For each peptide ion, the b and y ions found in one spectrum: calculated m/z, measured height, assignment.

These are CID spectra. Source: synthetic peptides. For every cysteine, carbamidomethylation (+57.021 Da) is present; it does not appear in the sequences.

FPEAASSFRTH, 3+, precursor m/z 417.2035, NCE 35
* 156.077; 24 y1
* 245.128; 14 b2
* 257.124; 3 y2
* 280.651; 5 y4++
* 324.167; 5 y5++
* 367.683; 11 y6++
* 374.171; 8 b3
* 403.201; 27 y7++
* 438.720; 24 y8++
* 497.243; 5 b9++
* 503.241; 57 y9++
* 516.245; 8 b5
* 547.767; 16 b10++
* 551.767; 100 y10++
* 560.294; 14 y4
* 647.326; 5 y5
* 734.358; 5 y6

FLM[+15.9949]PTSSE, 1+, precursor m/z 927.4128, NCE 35
* 408.195; 9 b3
* 520.225; 100 y5
* 606.296; 6 b5
* 667.260; 25 y6
* 693.328; 13 b6
* 780.360; 18 b7

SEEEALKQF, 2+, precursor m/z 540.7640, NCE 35
* 166.086; 20 y1
* 217.082; 22 b2
* 294.145; 43 y2
* 346.124; 13 b3
* 422.240; 83 y3
* 432.727; 8 y7++
* 458.225; 36 b8++
* 475.167; 16 b4
* 535.324; 6 y4
* 546.204; 6 b5
* 606.361; 26 y5
* 659.288; 100 b6
* 735.404; 20 y6
* 787.383; 59 b7
* 864.446; 40 y7
* 915.442; 99 b8

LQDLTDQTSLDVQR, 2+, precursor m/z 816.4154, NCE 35
* 242.150; 5 b2
* 303.178; 19 y2
* 357.177; 27 b3
* 402.246; 37 y3
* 470.261; 11 b4
* 517.273; 89 y4
* 571.309; 13 b5
* 581.789; 5 y10++
* 630.357; 35 y5
* 638.331; 1 y11++
* 686.336; 38 b6
* 695.844; 5 y12++
* 717.389; 82 y6
* 759.873; 8 y13++
* 915.442; 25 b8
* 946.495; 44 y8
* 1002.474; 11 b9
* 1061.522; 74 y9
* 1115.558; 32 b10
* 1162.570; 100 y10
* 1230.585; 26 b11
* 1275.654; 28 y11
* 1329.653; 21 b12
* 1390.681; 75 y12
* 1457.712; 14 b13

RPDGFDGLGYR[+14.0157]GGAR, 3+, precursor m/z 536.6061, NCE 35
* 175.119; 2 y1
* 254.161; 17 b2
* 303.178; 2 y3
* 360.199; 6 y4
* 369.188; 18 b3
* 373.167; 1 b7++
* 375.704; 2 y7++
* 426.210; 2 b4
* 429.709; 2 b8++
* 432.246; 2 y8++
* 458.220; 2 b9++
* 460.757; 100 y9++
* 518.270; 11 y10++
* 573.278; 1 b5
* 591.804; 2 y11++
* 620.315; 67 y12++
* 624.810; 3 b11++
* 653.320; 1 b12++
* 677.829; 39 y13++
* 681.831; 2 b13++
* 688.305; 30 b6
* 717.350; 11 b14++
* 726.355; 24 y14++
* 745.326; 6 b7
* 858.410; 2 b8
* 915.432; 2 b9
* 920.506; 1 y9
* 1078.495; 1 b10

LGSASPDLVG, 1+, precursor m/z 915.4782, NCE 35
* 500.271; 18 y5
* 587.304; 5 y6
* 628.294; 7 b7
* 658.341; 1 y7
* 741.378; 17 b8
* 745.373; 2 y8
* 840.446; 100 b9

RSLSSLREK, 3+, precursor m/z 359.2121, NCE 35
* 122.574; 5 b2++
* 147.113; 18 y1
* 222.632; 3 b4++
* 244.140; 15 b2
* 273.174; 10 y4++
* 276.155; 3 y2
* 316.690; 17 y5++
* 400.741; 32 b7++
* 416.748; 7 y7++
* 432.257; 27 y3
* 444.257; 22 b4
* 460.264; 7 y8++
* 465.262; 100 b8++
* 531.289; 18 b5
* 545.341; 17 y4
* 632.373; 18 y5
* 644.373; 2 b6
* 719.405; 3 y6

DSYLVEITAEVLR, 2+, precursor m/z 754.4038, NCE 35
* 288.203; 10 y2
* 366.130; 12 b3
* 387.271; 14 y3
* 479.214; 24 b4
* 516.314; 46 y4
* 571.843; 1 y10++
* 578.282; 31 b5
* 587.351; 55 y5
* 653.374; 7 y11++
* 688.399; 87 y6
* 696.890; 3 y12++
* 707.325; 19 b6
* 801.483; 35 y7
* 820.409; 33 b7
* 921.456; 37 b8
* 930.525; 100 y8
* 992.494; 14 b9
* 1029.594; 48 y9
* 1121.536; 13 b10
* 1142.678; 10 y10
* 1220.604; 19 b11
* 1333.689; 16 b12

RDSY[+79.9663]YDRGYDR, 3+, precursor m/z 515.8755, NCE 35
* 175.119; 11 y1
* 272.135; 15 b2
* 290.146; 2 y2
* 333.670; 24 y5++
* 359.167; 2 b3
* 391.183; 1 y6++
* 453.209; 2 y3
* 510.231; 100 y4
* 547.209; 1 b8++
* 594.229; 2 y8++
* 628.740; 9 b9++
* 637.746; 29 y9++
* 686.254; 56 b10++
* 695.259; 12 y10++
* 765.260; 2 b5
* 880.287; 10 b6

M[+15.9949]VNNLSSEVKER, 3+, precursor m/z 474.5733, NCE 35
* 247.111; 5 b2
* 266.166; 5 y4++
* 304.162; 2 y2
* 330.687; 2 y5++
* 361.154; 3 b3
* 374.203; 6 y6++
* 417.719; 22 y7++
* 432.257; 12 y3
* 531.325; 9 y4
* 588.281; 100 b5
* 637.839; 6 y11++
* 747.400; 2 y6
* 834.432; 3 y7

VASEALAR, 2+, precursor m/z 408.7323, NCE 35
* 171.113; 28 b2
* 175.119; 2 y1
* 246.156; 8 y2
* 258.145; 4 b3
* 323.680; 12 y6++
* 359.240; 14 y3
* 387.187; 5 b4
* 430.277; 18 y4
* 458.225; 5 b5
* 559.320; 9 y5
* 571.309; 4 b6
* 642.346; 2 b7
* 646.352; 100 y6
* 717.389; 9 y7